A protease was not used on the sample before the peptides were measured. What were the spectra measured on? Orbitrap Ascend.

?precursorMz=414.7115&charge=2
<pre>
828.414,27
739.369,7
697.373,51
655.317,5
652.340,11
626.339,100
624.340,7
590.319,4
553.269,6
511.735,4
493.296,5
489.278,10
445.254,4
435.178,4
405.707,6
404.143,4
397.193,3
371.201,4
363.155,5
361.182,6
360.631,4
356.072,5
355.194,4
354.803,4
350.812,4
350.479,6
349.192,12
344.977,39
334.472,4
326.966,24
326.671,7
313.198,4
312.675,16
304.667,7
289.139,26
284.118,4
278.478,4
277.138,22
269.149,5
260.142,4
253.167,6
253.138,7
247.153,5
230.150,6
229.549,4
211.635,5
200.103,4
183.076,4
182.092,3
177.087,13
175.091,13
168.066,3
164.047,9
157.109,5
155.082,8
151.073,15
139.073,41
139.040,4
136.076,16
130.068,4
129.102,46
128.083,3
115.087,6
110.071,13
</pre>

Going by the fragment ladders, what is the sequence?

The precursor sits at m/z 414.7115 with charge 2+, so the neutral mass is 827.408 Da.

y ladder from the C-terminus, baseline water + proton = 19.018:
y2 177.087: +158.069 = tentatively A + S, or G + T, order unknown
y? 489.278: +312.191 = possibly R + R
y? 626.339: +137.061 = H
y? 697.373: +71.034 = A
Last y ion to whole peptide (MH+): 131.04 = M

The b ions, taken from the N-terminus, build up from a proton (1.007):
b? 553.269: +552.262 = a gap, not read here
b? 652.340: +99.071 = V
b? 739.369: +87.029 = S
Difference between MH+ less water and the last b ion: 71.04 = A

From b 553.269, y 489.278 and the neutral mass: 213.12 = tentatively G + R, or N + V, order unknown

These singly charged ions give only part of the sequence: MAH<gap 213.12>VSA.

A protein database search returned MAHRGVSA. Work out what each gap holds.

213.12 = RG (calculated 213.123)
Total: 827.407 Da calculated, 827.408 Da from the precursor.

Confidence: 99%
Assigned peaks: 177.087 [y(2)], 489.278 [y(5)], 626.339 [y(6)], 697.373 [y(7)], 349.192 [y(7)²⁺], 553.269 [b(5)], 277.138 [b(5)²⁺], 652.340 [b(6)], 326.671 [b(6)²⁺], 739.369 [b(7)], 304.667 [y(6)-H2O²⁺], 361.182 [b(7)-H2O²⁺], 175.091 [a(2)], 624.340 [a(6)], 405.707 [precursor-H2O²⁺], 828.414 [precursor], 313.198 [int. RGV], 110.071 [H immonium]